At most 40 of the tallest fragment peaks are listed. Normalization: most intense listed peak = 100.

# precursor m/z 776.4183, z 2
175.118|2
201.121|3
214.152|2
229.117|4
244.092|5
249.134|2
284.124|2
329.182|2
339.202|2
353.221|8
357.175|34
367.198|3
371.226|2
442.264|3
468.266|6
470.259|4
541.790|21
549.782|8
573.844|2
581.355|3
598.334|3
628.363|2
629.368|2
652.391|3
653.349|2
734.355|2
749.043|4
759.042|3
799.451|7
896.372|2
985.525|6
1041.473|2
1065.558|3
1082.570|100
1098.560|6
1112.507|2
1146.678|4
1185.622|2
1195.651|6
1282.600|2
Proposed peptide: LDQLPGEFAIGHVR
Est. probability: 99%
Other possibilities: n/a
Matched intensity: 77%
Cleavages seen: 9 of 13
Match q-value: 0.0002
Stretches of unproven order: L1-D2, G6-E7, G11-V13
Fragment assignments: 175.12 y1, 201.12 a2, 229.12 b2, 244.09 internal DQ, 284.12 internal PGE, 329.18 a3, 339.20 internal QLP, 357.18 b3, 442.26 a4, 468.27 y4, 470.26 b4, 541.79 y10(2+), 581.36 y5, 598.33 y11(2+), 652.39 y6, 653.35 y12-H2O(2+), 799.45 y7, 985.53 y9, 1082.57 y10, 1195.65 y11

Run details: The sample comes from Arabidopsis thaliana. Sample details: material: cell suspension culture; extract: GSrhino affinity purification, on-bead digest. The protein sample was treated with trypsin for digestion. The data come from Q Exactive.